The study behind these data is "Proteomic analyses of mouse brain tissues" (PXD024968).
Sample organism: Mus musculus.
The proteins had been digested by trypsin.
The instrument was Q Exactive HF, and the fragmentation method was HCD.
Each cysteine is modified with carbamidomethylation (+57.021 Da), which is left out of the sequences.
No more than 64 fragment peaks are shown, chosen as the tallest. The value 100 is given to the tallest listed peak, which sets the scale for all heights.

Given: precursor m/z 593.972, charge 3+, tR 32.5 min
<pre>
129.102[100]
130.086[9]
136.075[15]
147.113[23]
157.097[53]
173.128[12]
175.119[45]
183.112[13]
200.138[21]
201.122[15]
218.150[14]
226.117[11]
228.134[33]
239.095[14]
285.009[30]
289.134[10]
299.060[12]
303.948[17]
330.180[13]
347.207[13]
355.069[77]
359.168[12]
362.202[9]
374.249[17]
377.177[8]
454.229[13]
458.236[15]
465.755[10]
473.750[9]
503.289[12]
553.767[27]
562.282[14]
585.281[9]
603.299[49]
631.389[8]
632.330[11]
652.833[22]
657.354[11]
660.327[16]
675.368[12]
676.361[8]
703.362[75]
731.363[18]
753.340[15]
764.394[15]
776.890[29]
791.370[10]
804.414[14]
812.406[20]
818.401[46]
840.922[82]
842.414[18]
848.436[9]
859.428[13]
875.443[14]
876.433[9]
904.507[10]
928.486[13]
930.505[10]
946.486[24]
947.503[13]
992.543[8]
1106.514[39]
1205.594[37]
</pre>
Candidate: VGAFTVVCKDAEEAKR 99%
PTMs: only the fixed ones | Chemical formula: C76H126N22O25S | Theoretical neutral mass: 1778.8985 Da | Explained intensity: 60% | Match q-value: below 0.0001 | From protein: Aspartate aminotransferase, mitochondrial (Got2, P05202) | Taxon: Mus musculus
Ions assigned: 129.102 a(2) | 840.922 y(15)(2+) | 703.362 y(6) | 157.097 b(2) | 603.299 y(10)(2+) | 818.401 y(7) | 175.119 y(1) | 1106.514 y(9) | 1205.594 y(10) | 228.134 b(3) | 776.890 y(13)(2+) | 553.767 y(9)(2+) | 946.486 y(8) | 652.833 y(11)(2+) | 200.138 a(3) | 812.406 y(14)(2+) | 374.249 y(3) | 458.236 b(5)-18 | 201.122 TV internal | 928.486 y(8)-18 | 183.112 TV-18 internal | 503.289 y(4) | 173.128 TV-28 internal | 632.330 y(5) | 289.134 CK internal | 473.750 y(8)(2+)